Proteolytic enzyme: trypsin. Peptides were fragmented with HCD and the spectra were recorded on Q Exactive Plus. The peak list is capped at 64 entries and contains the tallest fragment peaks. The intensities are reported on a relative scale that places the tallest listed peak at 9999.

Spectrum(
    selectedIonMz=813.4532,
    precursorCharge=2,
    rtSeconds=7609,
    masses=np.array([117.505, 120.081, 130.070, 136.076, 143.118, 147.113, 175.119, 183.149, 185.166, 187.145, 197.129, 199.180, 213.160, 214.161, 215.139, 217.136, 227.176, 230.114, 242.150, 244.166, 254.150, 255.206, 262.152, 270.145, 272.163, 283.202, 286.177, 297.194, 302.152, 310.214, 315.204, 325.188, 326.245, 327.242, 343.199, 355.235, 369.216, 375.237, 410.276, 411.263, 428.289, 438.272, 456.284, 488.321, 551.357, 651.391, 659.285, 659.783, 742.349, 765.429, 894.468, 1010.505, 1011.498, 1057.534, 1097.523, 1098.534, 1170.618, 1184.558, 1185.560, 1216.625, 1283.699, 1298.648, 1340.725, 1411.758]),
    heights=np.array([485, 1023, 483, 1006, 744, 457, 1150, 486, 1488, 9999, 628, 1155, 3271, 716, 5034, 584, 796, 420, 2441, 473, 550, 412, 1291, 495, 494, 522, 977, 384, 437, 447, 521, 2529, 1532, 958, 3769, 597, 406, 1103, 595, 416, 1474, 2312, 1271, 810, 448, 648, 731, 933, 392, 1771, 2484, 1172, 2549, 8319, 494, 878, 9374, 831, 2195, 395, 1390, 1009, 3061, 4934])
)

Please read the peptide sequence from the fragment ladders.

With m/z 813.4532 and charge 2+, the precursor has a neutral mass of 1624.892 Da.

y ions: C-terminus first, starting mass water plus a proton (19.018):
y1 175.119: +156.101 = R
y2 262.152: +87.033 = S
y3 375.237: +113.085 = L/I
y4 488.321: +113.084 = L/I
y5 651.391: +163.070 = Y
y6 765.429: +114.038 = N
y7 894.468: +129.039 = E
y8 1057.534: +163.066 = Y
y9 1170.618: +113.084 = L/I
y10 1283.699: +113.081 = L/I
y11 1340.725: +57.026 = G
y12 1411.758: +71.033 = A
The whole peptide (MH+) lies 214.14 above the last y ion, matching perhaps L/I + T (order unknown)

b-ion ladder, read starting at the N-terminus, from a single proton (1.007):
b2 215.139: +214.132 = perhaps L/I + T (order unknown)
b3 286.177: +71.038 = A
b4 343.199: +57.022 = G
b5 456.284: +113.085 = L/I

These singly charged ions give only part of the sequence: [214.132 Da]AGLLYENYLLSR. Mass does not tell L from I, so L stands for either.

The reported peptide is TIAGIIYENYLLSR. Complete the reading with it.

214.132 Da is TI, whose residues add up to 214.132.
Calculated mass 1624.882 Da; observed 1624.892 Da.

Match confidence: 99%
Annotation: a2+ at 187.15 | y9+ at 1170.62 | y8+ at 1057.53 | b2+ at 215.14 | y12+ at 1411.76 | b4+ at 343.20 | y11+ at 1340.73 | b4-H2O+ at 325.19 | y7+ at 894.47 | IAG internal at 242.15 | b5-H2O+ at 438.27 | y6+ at 765.43 | a5+ at 428.29 | y10+ at 1283.70 | y2+ at 262.15 | b5+ at 456.28 | II-CO internal at 199.18 | y1+ at 175.12 | y3+ at 375.24 | imm. Y at 136.08 | b3+ at 286.18 | y4+ at 488.32 | II internal at 227.18 | y5+ at 651.39 | b2-H2O+ at 197.13 | IAGI internal at 355.24 | a4+ at 315.20 | b6-H2O+ at 551.36